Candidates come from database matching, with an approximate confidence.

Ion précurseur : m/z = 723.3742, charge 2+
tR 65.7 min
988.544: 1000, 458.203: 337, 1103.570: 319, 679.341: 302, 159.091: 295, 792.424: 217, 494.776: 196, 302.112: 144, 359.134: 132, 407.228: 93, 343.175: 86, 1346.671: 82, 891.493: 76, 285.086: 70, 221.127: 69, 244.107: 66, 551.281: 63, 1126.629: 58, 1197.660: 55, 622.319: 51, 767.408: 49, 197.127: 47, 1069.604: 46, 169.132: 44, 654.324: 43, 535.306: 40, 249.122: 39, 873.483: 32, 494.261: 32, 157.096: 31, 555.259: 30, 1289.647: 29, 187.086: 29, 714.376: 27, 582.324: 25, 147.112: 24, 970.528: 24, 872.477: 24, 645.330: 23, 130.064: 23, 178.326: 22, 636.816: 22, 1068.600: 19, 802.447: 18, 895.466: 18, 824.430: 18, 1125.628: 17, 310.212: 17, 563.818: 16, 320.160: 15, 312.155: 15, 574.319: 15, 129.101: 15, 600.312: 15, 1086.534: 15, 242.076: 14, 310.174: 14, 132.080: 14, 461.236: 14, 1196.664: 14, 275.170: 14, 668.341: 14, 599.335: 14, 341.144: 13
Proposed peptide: VGWDPVLGAGSPYK
Chance of being right: 99%
Modified residues: none | Theoretical neutral mass: 1444.7351 Da | Precursor mass error: -0.8 ppm
Peak assignments:
  988.544 y10
  458.203 b4
  1103.570 y11
  679.341 y7
  159.091 imm W
  792.424 y8
  494.776 y10++
  302.112 internal-WD
  359.134 internal-GWD
  407.228 y3
  343.175 b3
  1346.671 y13
  891.493 y9
  244.107 internal-GW
  551.281 y5
  622.319 y6
  767.408 b7
  197.127 internal-PV
  169.132 internal-PV-CO
  654.324 b6
  873.483 y9-H2O
  494.261 y4
  157.096 b2
  555.259 b5
  1289.647 y12
  714.376 parent-H2O++
  147.112 y1
  970.528 y10-H2O
  645.330 y12++
  636.816 y12-NH3++
  895.466 b9
  824.430 b8
  310.212 internal-PVL
  312.155 internal-DPV
  129.101 a2
  310.174 y2
Probably co-isolated: TFAGPVAQVLADQK (2+, m/z 722.89): b2 249.122, y2 275.170, b3 320.160, y4 461.236, y5 574.319, y8 872.477, y10 1068.600, y11 1125.628, y12 1196.664

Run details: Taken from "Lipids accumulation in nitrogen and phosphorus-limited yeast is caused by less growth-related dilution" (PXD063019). Organisms in this study: Yarrowia lipolytica and Rhodotorula toruloides. Experimental condition: strain: IFO0880; material: cells; method: label-free data-dependent acquisition, Orbitrap Fusion Lumos. The protease here was trypsin. Fragmentation | HCD.